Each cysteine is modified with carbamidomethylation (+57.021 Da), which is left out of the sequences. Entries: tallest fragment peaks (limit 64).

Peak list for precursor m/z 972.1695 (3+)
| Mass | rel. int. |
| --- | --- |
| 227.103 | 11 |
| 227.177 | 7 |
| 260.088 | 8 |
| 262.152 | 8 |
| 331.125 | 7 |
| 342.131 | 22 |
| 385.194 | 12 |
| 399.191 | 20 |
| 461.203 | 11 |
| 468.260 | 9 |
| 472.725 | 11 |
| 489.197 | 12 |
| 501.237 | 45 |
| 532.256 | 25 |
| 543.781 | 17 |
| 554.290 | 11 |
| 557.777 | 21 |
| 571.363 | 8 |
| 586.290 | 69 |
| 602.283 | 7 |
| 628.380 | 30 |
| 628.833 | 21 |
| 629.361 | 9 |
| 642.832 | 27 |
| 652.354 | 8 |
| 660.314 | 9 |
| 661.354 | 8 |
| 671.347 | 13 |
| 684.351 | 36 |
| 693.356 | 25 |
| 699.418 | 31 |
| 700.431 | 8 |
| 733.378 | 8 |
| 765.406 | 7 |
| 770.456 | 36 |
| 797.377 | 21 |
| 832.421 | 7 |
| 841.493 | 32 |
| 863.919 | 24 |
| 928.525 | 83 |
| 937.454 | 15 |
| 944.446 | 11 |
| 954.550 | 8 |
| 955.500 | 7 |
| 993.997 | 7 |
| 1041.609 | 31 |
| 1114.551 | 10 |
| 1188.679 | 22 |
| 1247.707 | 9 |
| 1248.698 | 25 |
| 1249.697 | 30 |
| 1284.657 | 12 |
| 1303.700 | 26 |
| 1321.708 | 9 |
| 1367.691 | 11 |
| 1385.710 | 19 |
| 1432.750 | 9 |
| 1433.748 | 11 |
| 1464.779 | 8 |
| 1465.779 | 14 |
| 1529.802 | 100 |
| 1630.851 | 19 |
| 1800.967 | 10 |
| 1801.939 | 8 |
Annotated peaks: 227.10 -> int(PE), 262.15 -> y2, 342.13 -> int(PED), 399.19 -> b6^2, 468.26 -> b4-CH4SO, 472.73 -> b7^2, 489.20 -> int(PEDF), 501.24 -> b8^2, 532.26 -> b4, 557.78 -> b9^2, 571.36 -> y5, 586.29 -> b10^2, 602.28 -> int(PEDFL), 628.38 -> y6, 642.83 -> b11^2, 652.35 -> y13^2, 660.31 -> b5, 684.35 -> b12-H2O^2, 693.36 -> b12^2, 699.42 -> y7, 733.38 -> b6-CH4SO, 765.41 -> y15^2, 770.46 -> y8, 797.38 -> b6, 841.49 -> y9, 863.92 -> b15^2, 928.53 -> y10, 937.45 -> b16^2, 944.45 -> b7, 994.00 -> b17^2, 1041.61 -> y11, 1114.55 -> b9, 1188.68 -> y12, 1284.66 -> b11, 1303.70 -> y13, 1321.71 -> b12-CH4SO, 1367.69 -> b12-H2O, 1385.71 -> b12, 1432.75 -> y14, 1433.75 -> y14+i, 1529.80 -> y15, 1630.85 -> y16, 1800.97 -> y18
First choice: RLM[+15.9949]DQHFGLGLTPEDFLSAAAGPLVSR (confident, 99%)
Modified residues: oxidation on M3
Calculated mass: 2913.4807 Da
Precursor error: +2.0 ppm
Backbone bonds with an ion: 20 of 26
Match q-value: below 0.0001
Source protein: Heat shock protein hsp 19.9 (Hsp19.9, Q5R1P7)
Protein's organism: Bombyx mori
Order not shown by the fragments: R1-D4, P23-V25, S26-R27

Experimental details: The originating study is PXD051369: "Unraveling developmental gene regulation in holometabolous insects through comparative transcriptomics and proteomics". The sample originates from Bombyx mori. Recorded for this sample: material: whole animal; time: pupa, day 3 post-pupation; stage: pupa. Proteins were digested with trypsin. MS2 spectra: HCD, acquired on Orbitrap Exploris 480.